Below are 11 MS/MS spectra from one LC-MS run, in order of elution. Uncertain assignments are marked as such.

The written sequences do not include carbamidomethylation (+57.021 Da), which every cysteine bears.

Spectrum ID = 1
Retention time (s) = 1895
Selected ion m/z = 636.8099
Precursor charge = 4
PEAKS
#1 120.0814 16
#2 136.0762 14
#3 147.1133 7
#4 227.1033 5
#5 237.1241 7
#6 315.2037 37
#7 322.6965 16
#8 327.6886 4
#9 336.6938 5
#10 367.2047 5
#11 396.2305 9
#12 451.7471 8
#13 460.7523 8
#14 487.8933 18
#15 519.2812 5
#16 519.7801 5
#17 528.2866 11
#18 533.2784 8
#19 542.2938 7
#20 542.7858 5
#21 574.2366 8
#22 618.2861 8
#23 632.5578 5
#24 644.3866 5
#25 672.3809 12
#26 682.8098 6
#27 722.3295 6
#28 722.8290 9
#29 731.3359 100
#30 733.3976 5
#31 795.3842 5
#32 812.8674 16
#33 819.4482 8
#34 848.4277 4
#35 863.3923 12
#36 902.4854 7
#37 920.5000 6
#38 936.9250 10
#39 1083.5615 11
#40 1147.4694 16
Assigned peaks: 147.1133 = y1 | 315.2037 = y3 | 733.3976 = y6 | 367.2047 = y6 2+ | 848.4277 = y7 | 618.2861 = y11 2+ | 682.8098 = y12 2+ | 731.3359 = y13 2+ | 487.8933 = y13 3+ | 812.8674 = y14 2+ | 863.3923 = y15 2+ | 936.9250 = y16 2+ | 672.3809 = b6 | 336.6938 = b6 2+ | 819.4482 = b7 | 920.5000 = b8 | 460.7523 = b8 2+ | 1083.5615 = b9 | 722.3295 = y13-H2O 2+ | 722.8290 = y13-NH3 2+ | 327.6886 = b6-H2O 2+ | 902.4854 = b8-H2O | 451.7471 = b8-H2O 2+ | 533.2784 = b9-H2O 2+ | 644.3866 = a6 | 632.5578 = precursor-NH3 4+ | 227.1033 = internal PE | 120.0814 = immonium F | 136.0762 = immonium Y
Candidate sequences:
* KRSNSVFTYPENGTDDFRDPAK - strong, 90%
Error: +2.5 ppm
Bond coverage: 10 of 21
Precursor neutral mass: 2543.210 Da
Residues the ladder does not order: K1-V6, N12-D15, F17-D19, P20-A21

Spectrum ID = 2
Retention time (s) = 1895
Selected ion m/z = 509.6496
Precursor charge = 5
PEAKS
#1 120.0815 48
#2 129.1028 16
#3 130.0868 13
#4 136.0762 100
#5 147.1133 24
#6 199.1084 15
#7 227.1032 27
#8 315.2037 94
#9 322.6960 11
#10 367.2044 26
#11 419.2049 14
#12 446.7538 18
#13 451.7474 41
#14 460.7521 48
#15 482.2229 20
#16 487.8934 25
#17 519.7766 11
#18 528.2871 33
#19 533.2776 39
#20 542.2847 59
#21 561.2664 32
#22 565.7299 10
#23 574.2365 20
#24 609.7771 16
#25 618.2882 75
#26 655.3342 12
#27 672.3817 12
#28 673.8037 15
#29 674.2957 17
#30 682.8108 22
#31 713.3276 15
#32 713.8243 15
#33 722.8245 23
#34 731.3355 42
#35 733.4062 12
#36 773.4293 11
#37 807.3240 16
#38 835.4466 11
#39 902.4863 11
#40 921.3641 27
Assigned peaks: 147.1133 = y1 | 315.2037 = y3 | 733.4062 = y6 | 367.2044 = y6 2+ | 561.2664 = y10 2+ | 618.2882 = y11 2+ | 682.8108 = y12 2+ | 731.3355 = y13 2+ | 487.8934 = y13 3+ | 672.3817 = b6 | 460.7521 = b8 2+ | 542.2847 = b9 2+ | 655.3342 = b11 2+ | 129.1028 = y1-H2O | 130.0868 = y1-NH3 | 609.7771 = y11-NH3 2+ | 673.8037 = y12-H2O 2+ | 674.2957 = y12-NH3 2+ | 722.8245 = y13-NH3 2+ | 902.4863 = b8-H2O | 451.7474 = b8-H2O 2+ | 533.2776 = b9-H2O 2+ | 199.1084 = internal PE-CO | 227.1032 = internal PE | 419.2049 = internal DFR | 120.0815 = immonium F | 136.0762 = immonium Y
Candidate sequences:
* KRSNSVFTYPENGTDDFRDPAK - strong, 90%
Error: +3.0 ppm
Bond coverage: 9 of 21
Precursor neutral mass: 2543.212 Da
Residues the ladder does not order: K1-V6, F7-T8, G13-D16, F17-D19, P20-A21

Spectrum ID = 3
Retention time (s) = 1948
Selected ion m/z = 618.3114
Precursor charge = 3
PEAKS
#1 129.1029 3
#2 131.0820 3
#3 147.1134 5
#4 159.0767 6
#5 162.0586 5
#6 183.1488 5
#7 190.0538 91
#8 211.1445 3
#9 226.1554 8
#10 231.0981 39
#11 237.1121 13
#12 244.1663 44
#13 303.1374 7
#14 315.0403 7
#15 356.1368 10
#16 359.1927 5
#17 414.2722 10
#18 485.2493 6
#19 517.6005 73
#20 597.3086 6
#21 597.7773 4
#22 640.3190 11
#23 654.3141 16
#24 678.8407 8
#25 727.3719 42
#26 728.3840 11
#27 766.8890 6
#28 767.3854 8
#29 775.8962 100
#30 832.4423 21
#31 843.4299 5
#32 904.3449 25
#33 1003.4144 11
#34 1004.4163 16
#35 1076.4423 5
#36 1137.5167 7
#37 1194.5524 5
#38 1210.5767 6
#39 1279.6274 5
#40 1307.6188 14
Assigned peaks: 147.1134 = y1 | 244.1663 = y2 | 414.2722 = y4 | 678.8407 = y13 2+ | 727.3719 = y14 2+ | 485.2493 = y14 3+ | 775.8962 = y15 2+ | 517.6005 = y15 3+ | 832.4423 = y16 2+ | 190.0538 = b1 | 303.1374 = b2 | 129.1029 = y1-H2O | 226.1554 = y2-H2O | 766.8890 = y15-H2O 2+ | 767.3854 = y15-NH3 2+ | 162.0586 = a1 | 183.1488 = internal IP-CO | 211.1445 = internal IP
Candidate sequences:
* [+42.0106]-M[+15.9949]IPPSSPREDGVDGLPK - strong, 90%
Error: +4.7 ppm
Bond coverage: 7 of 16
Precursor neutral mass: 1851.912 Da
Residues the ladder does not order: S5-D13, G14-L15

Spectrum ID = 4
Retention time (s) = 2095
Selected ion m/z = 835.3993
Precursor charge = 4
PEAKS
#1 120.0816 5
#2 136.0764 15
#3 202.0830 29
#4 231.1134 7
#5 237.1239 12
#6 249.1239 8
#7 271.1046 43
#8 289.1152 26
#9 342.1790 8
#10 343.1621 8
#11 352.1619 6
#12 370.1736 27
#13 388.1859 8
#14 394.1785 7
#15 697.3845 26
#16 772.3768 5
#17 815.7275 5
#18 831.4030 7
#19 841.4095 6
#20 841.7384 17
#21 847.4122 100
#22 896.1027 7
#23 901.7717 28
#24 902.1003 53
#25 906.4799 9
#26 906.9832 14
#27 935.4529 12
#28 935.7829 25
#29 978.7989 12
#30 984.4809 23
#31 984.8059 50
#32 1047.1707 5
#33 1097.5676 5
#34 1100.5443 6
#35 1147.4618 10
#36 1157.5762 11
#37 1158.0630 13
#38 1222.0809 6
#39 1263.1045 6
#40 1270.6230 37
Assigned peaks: 1097.5676 = y10 | 697.3845 = y13 2+ | 906.4799 = y16 2+ | 1100.5443 = y20 2+ | 1157.5762 = y21 2+ | 1222.0809 = y22 2+ | 1270.6230 = y23 2+ | 847.4122 = y23 3+ | 901.7717 = y24 3+ | 935.4529 = y25 3+ | 984.4809 = y26 3+ | 202.0830 = b2 | 289.1152 = b3 | 388.1859 = b4 | 271.1046 = b3-H2O | 370.1736 = b4-H2O | 231.1134 = internal FT-H2O | 249.1239 = internal FT | 342.1790 = internal NIN | 120.0816 = immonium F | 136.0764 = immonium Y | 902.1003 = y24 3+ 13C | 906.9832 = y16 2+ 13C | 935.7829 = y25 3+ 13C
Candidate sequences:
* SNSVFTYPENGTDDFRDPAKNINHQGSLSK - strong, 90%
Error: +2.4 ppm
Bond coverage: 12 of 29
Precursor neutral mass: 3337.568 Da
Residues the ladder does not order: S1-N2, G11-D14, F15-D17, P18-K20, N21-K30

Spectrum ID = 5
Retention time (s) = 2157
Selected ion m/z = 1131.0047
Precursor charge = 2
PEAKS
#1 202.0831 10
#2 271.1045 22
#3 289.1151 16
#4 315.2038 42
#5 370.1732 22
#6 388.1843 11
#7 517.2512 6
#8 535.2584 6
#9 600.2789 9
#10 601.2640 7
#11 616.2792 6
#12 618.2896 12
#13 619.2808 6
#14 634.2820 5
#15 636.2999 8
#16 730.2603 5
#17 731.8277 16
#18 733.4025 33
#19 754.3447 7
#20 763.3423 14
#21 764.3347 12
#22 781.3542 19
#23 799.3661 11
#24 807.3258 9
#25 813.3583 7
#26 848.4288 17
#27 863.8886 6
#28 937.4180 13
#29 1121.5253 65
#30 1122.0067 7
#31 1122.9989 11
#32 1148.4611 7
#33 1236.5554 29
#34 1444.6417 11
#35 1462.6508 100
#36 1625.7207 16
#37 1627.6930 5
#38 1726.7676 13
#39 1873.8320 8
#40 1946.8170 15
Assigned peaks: 315.2038 = y3 | 733.4025 = y6 | 848.4288 = y7 | 1121.5253 = y10 | 1236.5554 = y11 | 1462.6508 = y13 | 731.8277 = y13 2+ | 1625.7207 = y14 | 813.3583 = y14 2+ | 1726.7676 = y15 | 863.8886 = y15 2+ | 1873.8320 = y16 | 937.4180 = y16 2+ | 202.0831 = b2 | 289.1151 = b3 | 388.1843 = b4 | 535.2584 = b5 | 636.2999 = b6 | 799.3661 = b7 | 1946.8170 = b17 | 1444.6417 = y13-H2O | 271.1045 = b3-H2O | 370.1732 = b4-H2O | 618.2896 = b6-H2O | 619.2808 = b6-NH3 | 781.3542 = b7-H2O | 1122.0067 = precursor-H2O 2+
Candidate sequences:
* SNSVFTYPEN[+0.9840]GTDDFRDPAK - very strong, 99%
Error: +1.2 ppm
Bond coverage: 11 of 19
Precursor neutral mass: 2259.995 Da
Residues the ladder does not order: S1-N2, P8-E9, G11-D13, F15-D17, P18-K20

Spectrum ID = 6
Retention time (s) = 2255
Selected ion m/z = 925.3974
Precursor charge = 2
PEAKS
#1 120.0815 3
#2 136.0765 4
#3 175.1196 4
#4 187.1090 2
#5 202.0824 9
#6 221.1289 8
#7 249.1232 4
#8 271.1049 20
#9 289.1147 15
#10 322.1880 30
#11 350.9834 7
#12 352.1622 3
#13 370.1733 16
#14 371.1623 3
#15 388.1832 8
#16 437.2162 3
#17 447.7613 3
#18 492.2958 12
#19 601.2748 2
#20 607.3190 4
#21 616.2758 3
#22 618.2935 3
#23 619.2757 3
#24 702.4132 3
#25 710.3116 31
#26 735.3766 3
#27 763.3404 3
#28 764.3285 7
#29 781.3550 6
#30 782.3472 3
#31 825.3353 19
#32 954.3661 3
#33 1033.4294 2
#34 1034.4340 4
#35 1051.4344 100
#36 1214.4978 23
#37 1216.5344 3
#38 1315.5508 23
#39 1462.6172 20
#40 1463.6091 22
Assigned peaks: 175.1196 = y1 | 322.1880 = y2 | 437.2162 = y3 | 710.3116 = y6 | 825.3353 = y7 | 1051.4344 = y9 | 1214.4978 = y10 | 1315.5508 = y11 | 1462.6172 = y12 | 202.0824 = b2 | 289.1147 = b3 | 388.1832 = b4 | 1033.4294 = y9-H2O | 271.1049 = b3-H2O | 370.1733 = b4-H2O | 618.2935 = b6-H2O | 619.2757 = b6-NH3 | 187.1090 = internal SV | 221.1289 = internal FT-CO | 249.1232 = internal FT | 120.0815 = immonium F | 136.0765 = immonium Y | 1463.6091 = y12 13C
Candidate sequences:
* SNSVFTYPEN[+0.9840]GTDDFR - very strong, 99%
Error: +0.0 ppm
Bond coverage: 11 of 15
Precursor neutral mass: 1848.780 Da
Residues the ladder does not order: S1-N2, P8-E9, G11-D13

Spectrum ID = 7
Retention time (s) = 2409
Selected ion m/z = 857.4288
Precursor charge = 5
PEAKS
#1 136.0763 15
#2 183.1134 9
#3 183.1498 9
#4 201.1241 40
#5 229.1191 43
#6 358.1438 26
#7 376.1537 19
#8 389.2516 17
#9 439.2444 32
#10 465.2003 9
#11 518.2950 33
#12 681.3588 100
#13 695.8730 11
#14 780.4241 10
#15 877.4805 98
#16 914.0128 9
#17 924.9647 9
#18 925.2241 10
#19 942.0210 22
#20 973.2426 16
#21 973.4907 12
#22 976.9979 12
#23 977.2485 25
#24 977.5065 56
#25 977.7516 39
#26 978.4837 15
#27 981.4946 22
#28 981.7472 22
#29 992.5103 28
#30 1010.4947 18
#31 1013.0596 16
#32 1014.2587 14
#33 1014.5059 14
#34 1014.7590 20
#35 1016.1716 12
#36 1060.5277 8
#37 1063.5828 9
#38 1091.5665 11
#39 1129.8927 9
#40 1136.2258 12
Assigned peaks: 389.2516 = y3 | 518.2950 = y4 | 681.3588 = y5 | 780.4241 = y6 | 877.4805 = y7 | 439.2444 = y7 2+ | 992.5103 = y8 | 1091.5665 = y9 | 695.8730 = y12 2+ | 1136.2258 = b29 3+ | 973.4907 = y17-NH3 2+ | 201.1241 = internal EV-CO | 229.1191 = internal EV | 136.0763 = immonium Y
Candidate sequences:
* RYYSSPLLIHEQFGCIKEVMPIACGNKVDPVYETLR - weak, 60%
* anything else - weak, 40%
Precursor neutral mass: 4282.108 Da

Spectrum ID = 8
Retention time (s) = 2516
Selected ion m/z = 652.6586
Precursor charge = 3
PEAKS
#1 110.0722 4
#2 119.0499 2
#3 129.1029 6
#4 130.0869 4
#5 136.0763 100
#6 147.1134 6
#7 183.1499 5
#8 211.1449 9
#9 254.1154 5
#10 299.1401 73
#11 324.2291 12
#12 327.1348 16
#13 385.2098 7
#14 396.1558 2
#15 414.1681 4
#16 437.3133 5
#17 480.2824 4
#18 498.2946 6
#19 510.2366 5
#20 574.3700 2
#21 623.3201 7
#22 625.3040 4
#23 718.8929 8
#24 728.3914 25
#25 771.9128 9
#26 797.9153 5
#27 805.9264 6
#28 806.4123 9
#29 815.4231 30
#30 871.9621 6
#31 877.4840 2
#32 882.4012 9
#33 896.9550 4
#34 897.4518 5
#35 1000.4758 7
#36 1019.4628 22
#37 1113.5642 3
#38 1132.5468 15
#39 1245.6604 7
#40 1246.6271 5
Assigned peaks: 147.1134 = y1 | 882.4012 = y7 | 1019.4628 = y8 | 510.2366 = y8 2+ | 1132.5468 = y9 | 623.3201 = y10 2+ | 728.3914 = y12 2+ | 771.9128 = y13 2+ | 815.4231 = y14 2+ | 896.9550 = y15 2+ | 327.1348 = b2 | 414.1681 = b3 | 129.1029 = y1-H2O | 130.0869 = y1-NH3 | 396.1558 = b3-H2O | 806.4123 = b7-H2O | 299.1401 = a2 | 183.1499 = internal PL-CO | 211.1449 = internal PL | 324.2291 = internal PLL | 385.2098 = internal SSPL | 437.3133 = internal PLLI | 574.3700 = internal PLLIH | 110.0722 = immonium H | 136.0763 = immonium Y | 897.4518 = y15 2+ 13C
Candidate sequences:
* YYSSPLLIHEQ[+0.9840]FGCIK - very strong, 99%
Error: +2.1 ppm
Bond coverage: 9 of 15
Precursor neutral mass: 1954.954 Da
Residues the ladder does not order: P5-L6, E10-I15

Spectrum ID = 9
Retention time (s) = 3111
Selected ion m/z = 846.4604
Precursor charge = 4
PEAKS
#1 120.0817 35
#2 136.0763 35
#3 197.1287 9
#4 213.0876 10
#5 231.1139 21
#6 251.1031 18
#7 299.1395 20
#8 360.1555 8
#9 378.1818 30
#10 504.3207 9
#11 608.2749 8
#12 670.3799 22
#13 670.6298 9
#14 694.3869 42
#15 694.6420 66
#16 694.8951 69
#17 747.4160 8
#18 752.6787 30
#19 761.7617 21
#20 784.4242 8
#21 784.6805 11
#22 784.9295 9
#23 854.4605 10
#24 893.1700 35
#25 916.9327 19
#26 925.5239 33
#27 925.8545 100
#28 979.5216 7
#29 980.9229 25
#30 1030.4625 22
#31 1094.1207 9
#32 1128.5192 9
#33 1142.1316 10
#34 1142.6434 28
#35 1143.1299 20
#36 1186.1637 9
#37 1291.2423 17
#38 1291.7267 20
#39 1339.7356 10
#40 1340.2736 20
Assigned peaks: 504.3207 = y4 | 854.4605 = y15 2+ | 1094.1207 = y20 2+ | 1142.6434 = y21 2+ | 1186.1637 = y22 2+ | 1291.2423 = y24 2+ | 1339.7356 = y25 2+ | 925.8545 = y26 3+ | 608.2749 = b5 | 231.1139 = b2-H2O | 378.1818 = b3-H2O | 120.0817 = immonium F | 136.0763 = immonium Y
Candidate sequences:
* FTFPDPPPLSPPVLGLHGVTFGYQGQ[+0.9840]KPLFK - very weak, 30%
* FTFPDPPPLSPPVLGLHGVTFGYQ[+0.9840]GQKPLFK - very weak, 25%
* FTFPDPPPLSPPVLGLHGVTFGYQGQKPLFK as its M+1 isotope - very weak, 5%
* anything else - weak, 40%
Precursor neutral mass: 3381.812 Da

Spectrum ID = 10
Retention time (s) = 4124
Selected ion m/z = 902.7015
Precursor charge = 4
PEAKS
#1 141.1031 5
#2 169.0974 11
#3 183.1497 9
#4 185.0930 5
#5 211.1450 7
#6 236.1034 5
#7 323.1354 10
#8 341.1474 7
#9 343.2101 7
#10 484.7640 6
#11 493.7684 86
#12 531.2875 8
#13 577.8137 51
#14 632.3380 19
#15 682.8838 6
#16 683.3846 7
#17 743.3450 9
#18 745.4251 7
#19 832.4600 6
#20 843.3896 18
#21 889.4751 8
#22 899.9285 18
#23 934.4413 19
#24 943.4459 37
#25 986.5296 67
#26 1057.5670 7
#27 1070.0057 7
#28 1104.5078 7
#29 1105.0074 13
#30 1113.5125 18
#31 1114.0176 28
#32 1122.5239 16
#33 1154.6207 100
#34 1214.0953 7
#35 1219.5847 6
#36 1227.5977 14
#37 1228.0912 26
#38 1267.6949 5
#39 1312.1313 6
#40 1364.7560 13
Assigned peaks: 343.2101 = y3 | 531.2875 = y5 | 632.3380 = y6 | 745.4251 = y7 | 832.4600 = y8 | 889.4751 = y9 | 986.5296 = y10 | 493.7684 = y10 2+ | 1057.5670 = y11 | 1154.6207 = y12 | 577.8137 = y12 2+ | 1267.6949 = y13 | 1364.7560 = y14 | 682.8838 = y14 2+ | 743.3450 = b13 2+ | 843.3896 = b15 2+ | 899.9285 = b16 2+ | 943.4459 = b17 2+ | 1122.5239 = b21 2+ | 1227.5977 = b23 2+ | 484.7640 = y10-H2O 2+ | 934.4413 = b17-H2O 2+ | 1070.0057 = b20-H2O 2+ | 1113.5125 = b21-H2O 2+ | 1114.0176 = b21-NH3 2+ | 141.1031 = internal PA-CO | 169.0974 = internal PA | 183.1497 = internal PL-CO | 185.0930 = internal SP | 211.1450 = internal PL | 683.3846 = y14 2+ 13C | 1228.0912 = b23 2+ 13C
Candidate sequences:
* TNSEDMKLQAHMVAEISPSSSPLPAPGSLTSTPAR - strong, 90%
Error: +3.1 ppm
Bond coverage: 15 of 34
Precursor neutral mass: 3606.777 Da
Residues the ladder does not order: T1-V13, A14-E15, P18-S21, S31-T32, P33-R35

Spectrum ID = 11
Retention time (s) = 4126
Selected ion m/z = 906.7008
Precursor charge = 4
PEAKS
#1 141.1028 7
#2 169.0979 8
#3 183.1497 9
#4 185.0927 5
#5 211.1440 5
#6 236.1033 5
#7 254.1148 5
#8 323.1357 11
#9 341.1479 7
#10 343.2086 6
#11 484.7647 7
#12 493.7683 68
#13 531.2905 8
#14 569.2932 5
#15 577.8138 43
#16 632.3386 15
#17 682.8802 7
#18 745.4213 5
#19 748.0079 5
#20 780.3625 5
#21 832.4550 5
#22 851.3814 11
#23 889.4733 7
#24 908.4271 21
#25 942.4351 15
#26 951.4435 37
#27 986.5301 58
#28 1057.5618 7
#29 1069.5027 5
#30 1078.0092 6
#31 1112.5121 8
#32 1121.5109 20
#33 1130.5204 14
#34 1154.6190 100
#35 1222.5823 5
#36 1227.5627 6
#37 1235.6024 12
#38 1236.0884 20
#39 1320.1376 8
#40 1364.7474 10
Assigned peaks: 343.2086 = y3 | 531.2905 = y5 | 632.3386 = y6 | 745.4213 = y7 | 832.4550 = y8 | 889.4733 = y9 | 986.5301 = y10 | 493.7683 = y10 2+ | 1057.5618 = y11 | 1154.6190 = y12 | 577.8138 = y12 2+ | 1364.7474 = y14 | 682.8802 = y14 2+ | 851.3814 = b15 2+ | 951.4435 = b17 2+ | 1130.5204 = b21 2+ | 484.7647 = y10-H2O 2+ | 942.4351 = b17-H2O 2+ | 1121.5109 = b21-H2O 2+ | 141.1028 = internal PA-CO | 169.0979 = internal PA | 183.1497 = internal PL-CO | 185.0927 = internal SP | 211.1440 = internal PL | 569.2932 = internal PSSSPL
Candidate sequences:
* TNSEDMKLQAHM[+15.9949]VAEISPSSSPLPAPGSLTSTPAR - weak, 55%
* TNSEDM[+15.9949]KLQAHMVAEISPSSSPLPAPGSLTSTPAR - very weak, 35%
Precursor neutral mass: 3622.774 Da

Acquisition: The sample was taken from Homo sapiens. Digestion: trypsin. Fragmentation method: HCD.